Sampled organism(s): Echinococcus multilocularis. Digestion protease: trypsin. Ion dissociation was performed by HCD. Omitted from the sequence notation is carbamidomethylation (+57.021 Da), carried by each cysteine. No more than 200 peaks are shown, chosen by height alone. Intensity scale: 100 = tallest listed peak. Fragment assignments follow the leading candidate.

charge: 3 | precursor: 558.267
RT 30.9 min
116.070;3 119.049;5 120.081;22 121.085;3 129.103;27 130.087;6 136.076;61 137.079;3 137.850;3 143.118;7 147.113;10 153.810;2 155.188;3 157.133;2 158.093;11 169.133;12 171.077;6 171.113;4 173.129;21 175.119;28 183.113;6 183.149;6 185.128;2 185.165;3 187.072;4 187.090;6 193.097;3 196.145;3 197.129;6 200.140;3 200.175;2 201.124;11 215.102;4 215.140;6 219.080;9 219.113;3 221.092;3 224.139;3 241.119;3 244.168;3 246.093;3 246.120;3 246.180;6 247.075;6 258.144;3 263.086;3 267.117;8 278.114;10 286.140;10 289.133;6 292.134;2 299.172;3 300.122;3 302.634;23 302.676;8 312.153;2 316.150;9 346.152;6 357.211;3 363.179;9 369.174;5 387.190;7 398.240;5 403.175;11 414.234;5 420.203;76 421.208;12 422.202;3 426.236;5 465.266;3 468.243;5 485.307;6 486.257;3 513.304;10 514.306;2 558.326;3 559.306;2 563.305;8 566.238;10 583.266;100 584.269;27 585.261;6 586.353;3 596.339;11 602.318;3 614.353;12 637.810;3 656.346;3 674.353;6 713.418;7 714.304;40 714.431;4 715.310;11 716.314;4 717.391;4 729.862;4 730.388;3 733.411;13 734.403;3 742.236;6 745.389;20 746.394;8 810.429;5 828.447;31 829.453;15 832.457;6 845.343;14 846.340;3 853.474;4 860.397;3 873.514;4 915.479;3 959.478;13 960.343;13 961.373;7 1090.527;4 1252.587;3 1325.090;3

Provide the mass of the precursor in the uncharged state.
The m/z less the proton mass (1.00728), all multiplied by 3, is 1671.779 Da.

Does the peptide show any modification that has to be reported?
No reportable modification.

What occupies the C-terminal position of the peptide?
R (arginine).

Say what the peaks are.
y1 = 175.119; y3 = 363.179; y4 = 420.203; y5 = 583.266; y5²⁺ = 292.134; y6 = 714.304; y7 = 845.343; b4 = 414.234; b5 = 513.304; b6 = 614.353; b7 = 713.418; b7²⁺ = 357.211; b8 = 828.447; b9 = 959.478; b10 = 1090.527; y1-NH3 = 158.093; y2-NH3 = 289.133; y3-NH3 = 346.152; y4-NH3 = 403.175; y5-NH3 = 566.238; b6-H2O = 596.339; b8-H2O = 810.429; a2 = 200.175; a5 = 485.307; a6 = 586.353; int VT-CO = 173.129; int VT-H2O = 183.113; int GE = 187.072; int YG-CO = 193.097; int VT = 201.124; int VD = 215.102; int DM-CO = 219.080; int YG = 221.092; int GGM = 246.093; int DM = 247.075; int MM = 263.086; int YGG = 278.114; int VGE = 286.140; int TVD = 316.150; int GEVT = 387.190; imm. Y = 136.076; imm. Y+i = 137.079; y4+i = 421.208; b5+i = 514.306; y5+i = 584.269; y6+i = 715.310; y6+2i = 716.314; b8+i = 829.453; y7+i = 846.340

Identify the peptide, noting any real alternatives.
KVGEVTVDMMYGGMR
Confidence: 99%

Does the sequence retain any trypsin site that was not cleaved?
The missed-cleavage count is 1, with no cut after K1.

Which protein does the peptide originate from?
Citrate synthase (EmuJ_001028500, A0A068YK77), residues 60 to 74.

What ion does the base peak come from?
It is y5 at m/z 583.266: the last 5 residues (YGGMR), charge 1+.